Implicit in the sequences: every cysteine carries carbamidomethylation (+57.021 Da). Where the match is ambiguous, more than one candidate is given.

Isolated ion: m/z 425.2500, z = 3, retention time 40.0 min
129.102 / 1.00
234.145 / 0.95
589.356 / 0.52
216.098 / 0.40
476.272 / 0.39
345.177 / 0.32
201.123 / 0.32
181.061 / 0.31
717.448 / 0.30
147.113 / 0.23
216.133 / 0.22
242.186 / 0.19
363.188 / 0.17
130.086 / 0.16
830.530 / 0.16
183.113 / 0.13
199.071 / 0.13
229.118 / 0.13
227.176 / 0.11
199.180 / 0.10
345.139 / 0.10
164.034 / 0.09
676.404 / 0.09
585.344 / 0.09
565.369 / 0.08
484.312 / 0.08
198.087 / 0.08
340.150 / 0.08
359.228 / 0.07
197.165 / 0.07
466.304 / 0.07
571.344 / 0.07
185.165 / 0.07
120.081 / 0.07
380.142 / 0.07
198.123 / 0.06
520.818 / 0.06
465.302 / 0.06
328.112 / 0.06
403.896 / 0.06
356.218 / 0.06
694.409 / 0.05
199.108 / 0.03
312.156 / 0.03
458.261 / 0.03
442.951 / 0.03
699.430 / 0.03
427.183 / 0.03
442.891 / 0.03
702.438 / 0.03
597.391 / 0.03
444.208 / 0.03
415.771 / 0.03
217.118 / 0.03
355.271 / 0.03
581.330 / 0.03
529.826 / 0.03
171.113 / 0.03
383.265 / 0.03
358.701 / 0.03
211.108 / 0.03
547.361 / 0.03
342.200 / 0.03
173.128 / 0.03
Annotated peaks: y1+ +K = 147.113; y2+ +S = 234.145; y3+ +E = 363.188; y4+ +L = 476.272; y5+ +L = 589.356; y6+ +K = 717.448; y6++ = 359.228; y7+ +L = 830.530; y7++ = 415.771; y8++ +V = 465.302; y9++ +E = 529.826; b2+ +SQ = 216.098; b3+ +E = 345.139; b4+ +V = 444.208; y1-H2O+ = 129.102; y1-NH3+ = 130.086; y2-H2O+ = 216.133; y2-NH3+ = 217.118; y3-H2O+ = 345.177; y4-H2O+ = 458.261; y5-H2O+ = 571.344; y6-H2O+ = 699.430; y9-H2O++ = 520.818; y10-NH3++ = 585.344; b2-H2O+ = 198.087; b2-NH3+ = 199.071; b3-NH3+ = 328.112; b4-NH3+ = 427.183; LL-CO internal = 199.180; EV-CO internal = 201.123; EV-H2O internal = 211.108; LL internal = 227.176; EV internal = 229.118; LK internal = 242.186; EVL internal = 342.200; LKL internal = 355.271; LLE internal = 356.218; KLLE internal = 484.312
Ranked matches:
  SQEVLKLLESK | 99%
Theoretical neutral mass: 1272.7289 Da; Error: -0.6 ppm; Explained intensity: 80%; Backbone bonds with an ion: 9 of 10; From protein: Probable arginine--tRNA ligase, mitochondrial (RARS2, Q5T160); Location: 276-286

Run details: Species sampled: Homo sapiens. The protein sample was treated with trypsin for digestion. Fragmentation | HCD.